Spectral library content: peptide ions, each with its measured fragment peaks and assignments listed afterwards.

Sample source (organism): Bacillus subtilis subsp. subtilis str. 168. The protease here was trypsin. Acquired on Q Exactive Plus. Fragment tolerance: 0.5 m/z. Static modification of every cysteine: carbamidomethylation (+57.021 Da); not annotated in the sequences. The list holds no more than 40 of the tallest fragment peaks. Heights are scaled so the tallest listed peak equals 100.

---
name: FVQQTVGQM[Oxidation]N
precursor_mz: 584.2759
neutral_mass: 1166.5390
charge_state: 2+
mz_array: [226.20, 244.19, 245.19, 257.11, 262.05, 280.12, 333.09, 375.14, 390.30, 408.12, 429.13, 430.08, 432.28, 443.51, 447.14, 448.19, 465.19, 500.36, 503.13, 509.26, 518.20, 543.05, 547.29, 552.50, 557.43, 604.31, 665.33, 668.34, 675.41, 685.28, 686.38, 703.24, 760.26, 775.41, 793.32, 870.30, 871.42, 888.44, 1017.42, 1035.34]
intensity_array: [2, 8, 2, 2, 2, 14, 4, 6, 2, 2, 4, 3, 3, 2, 5, 7, 100, 2, 11, 4, 5, 2, 6, 3, 2, 14, 16, 4, 1, 43, 9, 94, 3, 2, 12, 2, 2, 8, 2, 8]
annotation: [null, null, null, null, "y2-H2O", "y2", null, "b3", null, "y3", null, null, null, null, "y4-H2O", "y4-NH3", "y4", null, "b4", null, null, null, "y5-NH3", null, null, "b5", "y6", null, null, "b6-H2O", "b6-H2O isotope", "b6", "b7", "y7-H2O", "y7", null, "b8-NH3", "b8", "b9-H2O", "b9"]
Match confidence: very high